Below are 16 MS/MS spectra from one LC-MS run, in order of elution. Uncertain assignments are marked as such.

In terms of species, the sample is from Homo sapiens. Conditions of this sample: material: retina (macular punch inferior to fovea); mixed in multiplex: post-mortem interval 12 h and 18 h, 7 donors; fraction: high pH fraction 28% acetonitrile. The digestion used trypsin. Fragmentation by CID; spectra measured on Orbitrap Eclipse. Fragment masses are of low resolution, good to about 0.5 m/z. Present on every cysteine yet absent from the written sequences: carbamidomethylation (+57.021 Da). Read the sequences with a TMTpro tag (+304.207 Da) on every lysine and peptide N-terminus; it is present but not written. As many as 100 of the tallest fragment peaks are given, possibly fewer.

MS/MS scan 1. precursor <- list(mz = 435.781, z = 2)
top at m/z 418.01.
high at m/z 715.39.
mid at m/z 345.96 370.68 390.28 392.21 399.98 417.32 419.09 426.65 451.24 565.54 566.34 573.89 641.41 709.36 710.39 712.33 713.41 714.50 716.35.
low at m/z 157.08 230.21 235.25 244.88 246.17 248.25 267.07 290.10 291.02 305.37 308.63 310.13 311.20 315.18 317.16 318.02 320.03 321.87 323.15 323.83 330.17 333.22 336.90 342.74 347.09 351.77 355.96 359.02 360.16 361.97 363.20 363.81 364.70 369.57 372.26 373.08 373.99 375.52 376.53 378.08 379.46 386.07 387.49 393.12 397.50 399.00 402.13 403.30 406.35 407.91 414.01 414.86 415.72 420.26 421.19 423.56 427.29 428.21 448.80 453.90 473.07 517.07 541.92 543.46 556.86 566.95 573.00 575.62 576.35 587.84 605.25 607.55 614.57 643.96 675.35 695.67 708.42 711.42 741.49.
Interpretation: none found

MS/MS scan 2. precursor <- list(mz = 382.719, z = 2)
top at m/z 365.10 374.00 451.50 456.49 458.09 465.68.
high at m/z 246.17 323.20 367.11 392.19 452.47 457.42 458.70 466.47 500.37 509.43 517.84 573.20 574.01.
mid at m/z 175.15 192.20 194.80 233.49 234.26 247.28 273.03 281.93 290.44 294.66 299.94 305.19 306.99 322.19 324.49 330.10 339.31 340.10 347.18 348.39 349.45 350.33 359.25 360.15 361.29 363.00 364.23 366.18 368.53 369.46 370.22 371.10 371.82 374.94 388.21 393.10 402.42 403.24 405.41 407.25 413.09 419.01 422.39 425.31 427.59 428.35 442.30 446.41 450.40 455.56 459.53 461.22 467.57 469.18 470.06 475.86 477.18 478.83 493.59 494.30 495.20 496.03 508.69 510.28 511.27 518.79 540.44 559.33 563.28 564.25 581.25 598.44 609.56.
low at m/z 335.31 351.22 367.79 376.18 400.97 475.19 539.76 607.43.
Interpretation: unassigned

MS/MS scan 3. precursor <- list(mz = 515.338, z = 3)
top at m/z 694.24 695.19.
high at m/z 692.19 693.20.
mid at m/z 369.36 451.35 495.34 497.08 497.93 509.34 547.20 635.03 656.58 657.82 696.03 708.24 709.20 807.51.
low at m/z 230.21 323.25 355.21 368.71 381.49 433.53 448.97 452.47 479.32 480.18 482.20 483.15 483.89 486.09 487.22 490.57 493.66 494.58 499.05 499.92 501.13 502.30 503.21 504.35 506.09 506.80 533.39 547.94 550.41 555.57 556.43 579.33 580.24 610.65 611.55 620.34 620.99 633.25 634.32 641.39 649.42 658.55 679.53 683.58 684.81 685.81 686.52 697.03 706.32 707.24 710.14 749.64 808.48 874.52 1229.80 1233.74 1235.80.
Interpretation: none found

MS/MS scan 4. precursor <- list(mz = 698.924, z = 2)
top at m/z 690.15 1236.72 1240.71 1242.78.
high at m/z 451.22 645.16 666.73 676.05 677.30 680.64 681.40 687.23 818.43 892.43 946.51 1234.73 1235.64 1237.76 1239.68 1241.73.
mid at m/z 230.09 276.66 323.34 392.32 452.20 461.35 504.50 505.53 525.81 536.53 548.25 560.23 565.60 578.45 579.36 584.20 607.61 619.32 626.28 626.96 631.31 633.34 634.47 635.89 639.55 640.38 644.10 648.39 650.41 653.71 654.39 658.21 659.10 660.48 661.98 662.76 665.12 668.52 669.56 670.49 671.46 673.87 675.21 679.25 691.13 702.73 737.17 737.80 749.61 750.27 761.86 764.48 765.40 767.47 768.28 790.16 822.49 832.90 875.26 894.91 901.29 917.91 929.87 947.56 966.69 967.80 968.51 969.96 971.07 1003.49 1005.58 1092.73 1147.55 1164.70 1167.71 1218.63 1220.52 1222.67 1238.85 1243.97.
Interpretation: SLQNAQK 0.75
Identified fragments: b1+ at 392.32; y1+ at 451.22; y1+ isotope at 452.20; y2+ at 579.36; b3+ at 633.34; y3+ at 650.41; precursor-H2O++ at 690.15; y4+ at 764.48; y4+ isotope at 765.40; b5+ at 818.43; y5+ at 892.43; b6+ at 946.51; b6+ isotope at 947.56; y6+ at 1005.58

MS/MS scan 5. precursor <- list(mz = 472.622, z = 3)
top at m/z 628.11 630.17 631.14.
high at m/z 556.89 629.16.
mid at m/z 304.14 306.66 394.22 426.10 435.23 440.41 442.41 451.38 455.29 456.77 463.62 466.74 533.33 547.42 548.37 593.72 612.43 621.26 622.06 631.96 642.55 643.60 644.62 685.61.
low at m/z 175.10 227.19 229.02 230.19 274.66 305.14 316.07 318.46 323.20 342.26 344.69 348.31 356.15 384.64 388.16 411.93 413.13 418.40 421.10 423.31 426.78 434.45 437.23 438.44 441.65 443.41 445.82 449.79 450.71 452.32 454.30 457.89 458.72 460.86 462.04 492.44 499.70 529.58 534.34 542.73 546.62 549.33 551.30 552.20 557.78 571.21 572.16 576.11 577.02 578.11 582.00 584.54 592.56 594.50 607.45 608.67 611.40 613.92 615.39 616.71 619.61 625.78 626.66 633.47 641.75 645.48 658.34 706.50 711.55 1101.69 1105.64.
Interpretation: LERRPRER 0.60
Identified fragments: y1+ at 175.10; y2+ at 304.14; b1+ at 418.40; y6-H2O++ at 426.10; y6++ at 435.23; y3-H2O+ at 442.41; y3-H2O+ isotope at 443.41; precursor-H2O+++ at 466.74; b2+ at 547.42; b6++ at 556.89; b7++ at 621.26

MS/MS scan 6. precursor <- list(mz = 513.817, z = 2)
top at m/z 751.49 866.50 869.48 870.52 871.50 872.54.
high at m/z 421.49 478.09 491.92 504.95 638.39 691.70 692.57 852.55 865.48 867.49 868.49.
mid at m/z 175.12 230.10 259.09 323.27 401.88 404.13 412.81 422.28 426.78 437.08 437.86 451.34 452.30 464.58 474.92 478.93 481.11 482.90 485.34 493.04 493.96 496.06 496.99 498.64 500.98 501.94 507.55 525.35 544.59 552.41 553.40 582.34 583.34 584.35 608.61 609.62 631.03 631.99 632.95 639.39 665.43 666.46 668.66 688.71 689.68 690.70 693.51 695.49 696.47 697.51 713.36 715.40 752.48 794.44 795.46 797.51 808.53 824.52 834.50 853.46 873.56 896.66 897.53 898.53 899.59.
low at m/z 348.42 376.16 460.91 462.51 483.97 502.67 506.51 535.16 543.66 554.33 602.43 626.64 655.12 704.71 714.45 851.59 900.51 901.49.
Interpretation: unidentified

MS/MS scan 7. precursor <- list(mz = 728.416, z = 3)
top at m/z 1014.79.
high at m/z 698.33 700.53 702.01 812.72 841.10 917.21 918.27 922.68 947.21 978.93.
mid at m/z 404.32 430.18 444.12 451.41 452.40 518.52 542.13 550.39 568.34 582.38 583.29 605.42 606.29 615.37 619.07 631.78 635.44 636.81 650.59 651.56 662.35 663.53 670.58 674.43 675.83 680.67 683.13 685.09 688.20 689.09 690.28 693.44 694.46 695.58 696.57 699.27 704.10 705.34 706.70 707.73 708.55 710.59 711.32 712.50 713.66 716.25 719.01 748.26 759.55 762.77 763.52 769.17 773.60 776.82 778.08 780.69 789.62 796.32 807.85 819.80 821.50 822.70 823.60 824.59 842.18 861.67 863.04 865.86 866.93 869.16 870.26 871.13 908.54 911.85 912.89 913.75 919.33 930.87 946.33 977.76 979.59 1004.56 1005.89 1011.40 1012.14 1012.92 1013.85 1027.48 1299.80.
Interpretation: REPFLLSGGDDGALK 0.30
Identified fragments: y1+ at 451.41; y10++ at 619.07; y3+ at 635.44; y4-H2O+ at 674.43; y11++ at 675.83; b10++ at 689.09; b14++ at 866.93; y6+ at 922.68; y7+ at 979.59

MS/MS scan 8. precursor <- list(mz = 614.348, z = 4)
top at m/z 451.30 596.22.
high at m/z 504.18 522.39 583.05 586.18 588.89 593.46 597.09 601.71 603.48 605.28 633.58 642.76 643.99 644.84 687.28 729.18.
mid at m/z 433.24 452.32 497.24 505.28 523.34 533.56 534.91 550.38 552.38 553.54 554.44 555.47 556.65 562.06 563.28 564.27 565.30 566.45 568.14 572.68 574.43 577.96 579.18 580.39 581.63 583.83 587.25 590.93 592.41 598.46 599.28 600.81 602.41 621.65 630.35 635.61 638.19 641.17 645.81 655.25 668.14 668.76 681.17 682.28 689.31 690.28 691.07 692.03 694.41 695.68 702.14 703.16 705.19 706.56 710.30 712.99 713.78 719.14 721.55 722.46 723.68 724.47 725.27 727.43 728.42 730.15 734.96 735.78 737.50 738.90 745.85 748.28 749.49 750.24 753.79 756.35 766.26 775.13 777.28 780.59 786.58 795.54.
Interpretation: none found

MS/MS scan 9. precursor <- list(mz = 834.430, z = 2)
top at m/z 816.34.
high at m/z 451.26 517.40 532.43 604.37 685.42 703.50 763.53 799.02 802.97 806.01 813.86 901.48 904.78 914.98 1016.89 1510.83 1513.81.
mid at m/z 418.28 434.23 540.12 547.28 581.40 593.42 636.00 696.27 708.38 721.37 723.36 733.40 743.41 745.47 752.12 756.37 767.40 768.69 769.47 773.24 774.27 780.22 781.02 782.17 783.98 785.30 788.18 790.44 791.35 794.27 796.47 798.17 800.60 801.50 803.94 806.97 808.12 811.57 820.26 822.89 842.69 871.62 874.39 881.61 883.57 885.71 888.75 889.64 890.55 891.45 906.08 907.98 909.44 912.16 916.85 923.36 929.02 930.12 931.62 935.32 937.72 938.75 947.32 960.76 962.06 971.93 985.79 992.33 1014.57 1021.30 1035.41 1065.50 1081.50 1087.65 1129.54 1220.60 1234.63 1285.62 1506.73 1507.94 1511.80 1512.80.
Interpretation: EFWPQEVWSR 0.65
Identified fragments: b1+ at 434.23; y4+ at 547.28; b2+ at 581.40; b3+ at 767.40; y7+ at 901.48; y8+ at 1087.65; b7+ at 1220.60; y9+ at 1234.63

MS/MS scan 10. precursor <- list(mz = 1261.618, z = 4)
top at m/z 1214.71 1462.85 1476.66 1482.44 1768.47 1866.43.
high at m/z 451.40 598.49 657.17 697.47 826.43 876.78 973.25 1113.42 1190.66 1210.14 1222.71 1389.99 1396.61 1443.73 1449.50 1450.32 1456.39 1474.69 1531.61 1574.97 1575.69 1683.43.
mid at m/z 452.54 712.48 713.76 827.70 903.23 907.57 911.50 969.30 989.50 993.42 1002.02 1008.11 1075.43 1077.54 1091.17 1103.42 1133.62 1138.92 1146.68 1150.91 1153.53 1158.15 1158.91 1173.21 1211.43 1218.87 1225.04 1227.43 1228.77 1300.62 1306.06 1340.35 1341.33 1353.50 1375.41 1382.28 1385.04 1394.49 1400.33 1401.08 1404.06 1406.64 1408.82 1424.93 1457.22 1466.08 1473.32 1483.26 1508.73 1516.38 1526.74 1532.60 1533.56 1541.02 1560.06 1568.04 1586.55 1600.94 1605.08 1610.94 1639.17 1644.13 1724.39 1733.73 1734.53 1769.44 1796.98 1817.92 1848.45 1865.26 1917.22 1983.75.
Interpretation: none found

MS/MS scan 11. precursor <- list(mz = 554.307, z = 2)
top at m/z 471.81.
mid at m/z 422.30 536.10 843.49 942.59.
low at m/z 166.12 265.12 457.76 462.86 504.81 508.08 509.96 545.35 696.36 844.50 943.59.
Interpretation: not identified

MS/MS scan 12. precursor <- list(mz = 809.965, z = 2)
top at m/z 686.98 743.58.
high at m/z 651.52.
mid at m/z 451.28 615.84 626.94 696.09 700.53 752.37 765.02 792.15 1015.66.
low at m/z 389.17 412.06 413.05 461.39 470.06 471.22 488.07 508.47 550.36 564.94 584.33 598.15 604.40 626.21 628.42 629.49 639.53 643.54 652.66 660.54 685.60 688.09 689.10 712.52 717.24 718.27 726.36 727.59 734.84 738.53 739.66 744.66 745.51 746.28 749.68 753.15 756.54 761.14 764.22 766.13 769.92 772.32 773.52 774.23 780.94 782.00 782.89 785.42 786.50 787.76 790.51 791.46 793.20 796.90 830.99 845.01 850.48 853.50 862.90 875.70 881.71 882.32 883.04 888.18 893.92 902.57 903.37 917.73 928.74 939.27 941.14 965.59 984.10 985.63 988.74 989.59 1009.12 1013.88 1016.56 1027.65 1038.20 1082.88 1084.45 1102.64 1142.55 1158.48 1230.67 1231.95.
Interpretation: no peptide assigned

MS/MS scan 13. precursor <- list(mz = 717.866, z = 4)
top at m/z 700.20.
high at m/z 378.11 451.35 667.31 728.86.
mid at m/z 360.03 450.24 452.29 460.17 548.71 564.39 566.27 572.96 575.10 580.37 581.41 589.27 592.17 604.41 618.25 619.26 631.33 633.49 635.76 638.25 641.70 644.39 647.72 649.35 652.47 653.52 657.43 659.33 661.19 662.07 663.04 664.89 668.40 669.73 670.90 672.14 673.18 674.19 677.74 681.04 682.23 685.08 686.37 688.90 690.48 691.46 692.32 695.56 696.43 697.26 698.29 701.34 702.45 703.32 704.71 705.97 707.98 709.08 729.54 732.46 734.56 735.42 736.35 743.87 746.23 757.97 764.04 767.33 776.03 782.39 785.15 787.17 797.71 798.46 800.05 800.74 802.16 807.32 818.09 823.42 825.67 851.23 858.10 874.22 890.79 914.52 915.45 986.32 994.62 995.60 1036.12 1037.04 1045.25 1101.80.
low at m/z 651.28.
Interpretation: no reliable match

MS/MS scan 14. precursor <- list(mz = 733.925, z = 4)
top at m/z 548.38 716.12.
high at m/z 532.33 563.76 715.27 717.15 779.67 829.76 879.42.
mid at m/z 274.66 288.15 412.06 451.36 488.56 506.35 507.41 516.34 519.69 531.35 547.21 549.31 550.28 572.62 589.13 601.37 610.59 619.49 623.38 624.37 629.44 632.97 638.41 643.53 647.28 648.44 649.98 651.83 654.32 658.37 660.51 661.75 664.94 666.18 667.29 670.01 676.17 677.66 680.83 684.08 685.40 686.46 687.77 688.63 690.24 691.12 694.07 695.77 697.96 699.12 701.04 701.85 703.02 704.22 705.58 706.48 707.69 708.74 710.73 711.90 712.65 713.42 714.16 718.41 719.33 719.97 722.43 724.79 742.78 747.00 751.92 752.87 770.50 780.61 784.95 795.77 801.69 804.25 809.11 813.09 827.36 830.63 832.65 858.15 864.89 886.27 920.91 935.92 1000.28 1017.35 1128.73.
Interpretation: VLGLQDTITAELVVIEDAAEPK 0.90
Protein match: Paralemmin-1 (PALM, O75781)
Residues: 317-338
Species: Homo sapiens
Identified fragments: y1+ at 451.36; y7++ at 532.33; y2+ at 548.38; y2+ isotope at 549.31; y3+ at 677.66; b4+ at 687.77; y12++ at 809.11; b13++ at 829.76; b14++ at 879.42; b15++ at 935.92; b16++ at 1000.28

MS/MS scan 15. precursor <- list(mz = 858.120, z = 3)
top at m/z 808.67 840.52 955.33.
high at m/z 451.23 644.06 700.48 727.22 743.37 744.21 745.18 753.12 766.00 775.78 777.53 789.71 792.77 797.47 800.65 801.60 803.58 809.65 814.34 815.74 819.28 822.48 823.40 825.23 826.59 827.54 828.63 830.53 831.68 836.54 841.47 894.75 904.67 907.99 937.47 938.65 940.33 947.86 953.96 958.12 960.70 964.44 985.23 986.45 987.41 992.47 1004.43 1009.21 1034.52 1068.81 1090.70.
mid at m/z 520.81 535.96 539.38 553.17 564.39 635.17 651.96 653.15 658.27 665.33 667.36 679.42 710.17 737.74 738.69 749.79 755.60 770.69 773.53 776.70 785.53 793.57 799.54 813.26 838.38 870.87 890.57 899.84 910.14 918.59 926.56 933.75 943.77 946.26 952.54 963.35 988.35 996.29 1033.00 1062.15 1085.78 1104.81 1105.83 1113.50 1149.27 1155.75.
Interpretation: IITDDEIISLSIEFFDQNR 0.50
Identified fragments: y10++ at 635.17; b9++ at 653.15; y5+ at 679.42; b11++ at 753.12; y6+ at 826.59; b14++ at 947.86; y8+ at 1068.81; b7+ at 1104.81; y9+ at 1155.75

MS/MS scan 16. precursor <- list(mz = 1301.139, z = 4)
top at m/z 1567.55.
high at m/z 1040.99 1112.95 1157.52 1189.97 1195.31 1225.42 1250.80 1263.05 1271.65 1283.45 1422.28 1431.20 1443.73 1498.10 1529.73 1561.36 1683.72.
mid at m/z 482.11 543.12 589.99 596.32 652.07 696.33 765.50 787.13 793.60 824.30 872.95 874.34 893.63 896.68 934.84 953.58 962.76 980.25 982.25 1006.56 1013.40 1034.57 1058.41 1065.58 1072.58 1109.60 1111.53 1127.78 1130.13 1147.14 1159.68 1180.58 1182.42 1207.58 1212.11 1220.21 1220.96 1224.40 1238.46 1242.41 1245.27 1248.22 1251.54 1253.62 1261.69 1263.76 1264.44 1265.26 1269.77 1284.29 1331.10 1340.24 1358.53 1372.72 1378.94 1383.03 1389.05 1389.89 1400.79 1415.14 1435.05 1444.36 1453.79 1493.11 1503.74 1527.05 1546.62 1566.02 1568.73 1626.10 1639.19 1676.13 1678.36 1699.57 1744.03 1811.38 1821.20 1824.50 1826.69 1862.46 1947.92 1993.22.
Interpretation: no peptide assigned